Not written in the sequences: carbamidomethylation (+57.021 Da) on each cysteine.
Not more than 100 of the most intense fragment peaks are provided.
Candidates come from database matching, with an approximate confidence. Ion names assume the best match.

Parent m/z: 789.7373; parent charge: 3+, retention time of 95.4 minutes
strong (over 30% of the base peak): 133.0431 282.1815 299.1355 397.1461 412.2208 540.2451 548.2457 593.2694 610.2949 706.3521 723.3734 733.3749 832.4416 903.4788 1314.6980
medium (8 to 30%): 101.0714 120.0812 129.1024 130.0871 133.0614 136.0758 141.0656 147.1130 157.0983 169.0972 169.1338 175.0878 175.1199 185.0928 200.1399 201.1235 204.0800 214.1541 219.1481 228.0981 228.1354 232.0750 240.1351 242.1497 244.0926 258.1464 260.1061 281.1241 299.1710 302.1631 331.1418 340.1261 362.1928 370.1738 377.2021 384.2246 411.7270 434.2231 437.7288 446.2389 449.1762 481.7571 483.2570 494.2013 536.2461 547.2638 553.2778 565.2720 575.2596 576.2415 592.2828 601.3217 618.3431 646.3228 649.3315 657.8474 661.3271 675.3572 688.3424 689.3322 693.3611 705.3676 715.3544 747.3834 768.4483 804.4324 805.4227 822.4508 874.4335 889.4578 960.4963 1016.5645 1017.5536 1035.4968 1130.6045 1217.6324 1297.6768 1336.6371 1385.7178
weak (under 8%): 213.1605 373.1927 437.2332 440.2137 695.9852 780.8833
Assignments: no assignments
Suggested sequence: no reliable match

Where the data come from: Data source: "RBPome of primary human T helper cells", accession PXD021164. Biological source: Homo sapiens. Conditions of this sample: material: CD4+ T helper cells (TH0 culture); treatment: UV crosslinking; extract: oligo-dT RNA interactome capture eluate, RNase treated. Proteolysis: trypsin. Acquisition: HCD on Q Exactive HF.